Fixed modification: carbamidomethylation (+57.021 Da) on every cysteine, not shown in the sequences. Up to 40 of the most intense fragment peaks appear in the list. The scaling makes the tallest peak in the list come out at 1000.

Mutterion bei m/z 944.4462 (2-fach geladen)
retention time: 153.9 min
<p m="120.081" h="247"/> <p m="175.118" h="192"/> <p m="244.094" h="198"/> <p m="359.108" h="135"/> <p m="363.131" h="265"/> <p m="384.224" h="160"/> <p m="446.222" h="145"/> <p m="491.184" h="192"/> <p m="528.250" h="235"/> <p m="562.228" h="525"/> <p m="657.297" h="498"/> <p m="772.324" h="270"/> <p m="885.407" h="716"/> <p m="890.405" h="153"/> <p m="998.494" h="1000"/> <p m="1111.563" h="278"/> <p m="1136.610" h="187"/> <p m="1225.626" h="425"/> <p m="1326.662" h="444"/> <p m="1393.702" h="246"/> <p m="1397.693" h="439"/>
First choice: [Carbamyl]-GFDQATNIILDESHER (90%)
Chemical formula: C79H122N24O30; Calculated mass: 1886.8759 Da; Error: +1.0 ppm; Matched intensity: 87%
Peak annotations:
* 998.494 = y8
* 885.407 = y7
* 562.228 = b5
* 657.297 = y5
* 1326.662 = y11
* 1397.693 = y12
* 1225.626 = y10
* 1111.563 = y9
* 772.324 = y6
* 363.131 = b3
* 120.081 = imm. F
* 528.250 = y4
* 244.094 = internal DQ
* 491.184 = b4
* 175.118 = y1
* 890.405 = b8

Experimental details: Protease for the digest: trypsin. Instrument | Q Exactive.